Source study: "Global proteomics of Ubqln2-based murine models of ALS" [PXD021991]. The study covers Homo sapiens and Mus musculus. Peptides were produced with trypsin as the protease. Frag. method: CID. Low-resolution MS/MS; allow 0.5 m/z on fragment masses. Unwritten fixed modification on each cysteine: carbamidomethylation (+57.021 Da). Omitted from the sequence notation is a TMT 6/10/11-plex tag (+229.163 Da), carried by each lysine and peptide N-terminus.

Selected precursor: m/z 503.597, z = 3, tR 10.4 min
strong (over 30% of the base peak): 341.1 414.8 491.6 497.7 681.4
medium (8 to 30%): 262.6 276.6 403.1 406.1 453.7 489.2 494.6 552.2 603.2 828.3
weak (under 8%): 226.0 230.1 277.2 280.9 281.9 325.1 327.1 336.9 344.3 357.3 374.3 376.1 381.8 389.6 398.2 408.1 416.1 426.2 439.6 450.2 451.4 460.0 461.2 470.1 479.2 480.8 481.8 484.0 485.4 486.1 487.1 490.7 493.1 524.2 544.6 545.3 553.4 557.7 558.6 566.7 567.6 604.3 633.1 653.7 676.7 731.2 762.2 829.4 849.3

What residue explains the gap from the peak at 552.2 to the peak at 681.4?
Gap: 129.2 | Match: glutamate (E) | Residue mass: 129.0

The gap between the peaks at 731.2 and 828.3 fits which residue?
Peak-to-peak difference 97.1; matches proline (P), residue mass 97.1.

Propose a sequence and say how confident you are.
1. NAHEPQVTGGNR (prob. 99%)

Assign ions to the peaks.
276.6  b3²⁺
341.1  b4²⁺
389.6  b5²⁺
403.1  y4
406.1  y8-NH3²⁺ or y8-H2O²⁺
414.8  y8²⁺
453.7  b6²⁺
479.2  y9²⁺
487.1  y5-NH3
494.6  b7-NH3²⁺ or b7-H2O²⁺
497.7  p-H2O³⁺
552.2  b3
553.4  b3 M+1
603.2  y6
604.3  y6 M+1
681.4  b4
731.2  y7
828.3  y8
829.4  y8 M+1

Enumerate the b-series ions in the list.
b3, b4, b5 and b6.

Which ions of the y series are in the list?
y4, y6, y7, y8 and y9.

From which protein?
Glutamate-rich protein 5 (Erich5, Q8K0S2, Mus musculus), residues 279 to 290.

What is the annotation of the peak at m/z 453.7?
At m/z 453.7: b6²⁺, corresponding to the first 6 residues (NAHEPQ), charge 2+.